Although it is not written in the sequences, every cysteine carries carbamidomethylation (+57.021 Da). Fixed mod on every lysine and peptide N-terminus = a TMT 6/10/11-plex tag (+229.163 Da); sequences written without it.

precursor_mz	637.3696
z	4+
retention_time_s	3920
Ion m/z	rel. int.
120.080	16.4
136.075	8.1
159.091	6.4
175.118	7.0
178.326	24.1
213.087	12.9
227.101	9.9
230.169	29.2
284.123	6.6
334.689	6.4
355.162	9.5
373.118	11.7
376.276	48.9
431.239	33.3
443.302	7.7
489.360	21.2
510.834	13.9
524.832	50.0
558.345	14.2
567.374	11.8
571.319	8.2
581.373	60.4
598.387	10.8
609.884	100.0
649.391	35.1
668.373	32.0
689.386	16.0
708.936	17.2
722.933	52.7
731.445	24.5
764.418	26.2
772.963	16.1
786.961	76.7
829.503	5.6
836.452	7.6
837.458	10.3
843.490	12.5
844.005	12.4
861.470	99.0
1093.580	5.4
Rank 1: AAVKGYLGPEQLPDCLK
Est. probability: 99%
Modified residues: only the fixed ones | Formula: C107[13C]12H195N24[15N]3O31S | Precursor mass error: -2.1 ppm | Intensity explained: 71% | Bonds covered: 11 of 16 | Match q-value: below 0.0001 | Taxon: Homo sapiens
Fragment annotation:
- 376.28: y1
- 489.36: y2
- 649.39: y3
- 764.42: y4
- 861.47: y5
- 431.24: y5++
- 443.30: b5++
- 524.83: b6++
- 581.37: b7++
- 609.88: b8++
- 722.93: b10++
- 786.96: b11++
- 213.09: internal-PD
- 227.10: internal-PE
- 284.12: internal-GPE
- 355.16: internal-PEQ
- 373.12: internal-PDC
- 136.08: Imm-Y
- 230.17: whole tag

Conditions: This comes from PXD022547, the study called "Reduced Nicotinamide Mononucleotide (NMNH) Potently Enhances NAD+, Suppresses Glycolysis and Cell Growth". Source organism: Homo sapiens. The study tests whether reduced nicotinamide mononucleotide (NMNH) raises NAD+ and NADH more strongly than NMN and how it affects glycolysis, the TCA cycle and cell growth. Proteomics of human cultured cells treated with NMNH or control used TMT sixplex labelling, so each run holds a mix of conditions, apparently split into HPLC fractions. Digest: trypsin. Spectra were recorded on Orbitrap Fusion Lumos using HCD fragmentation.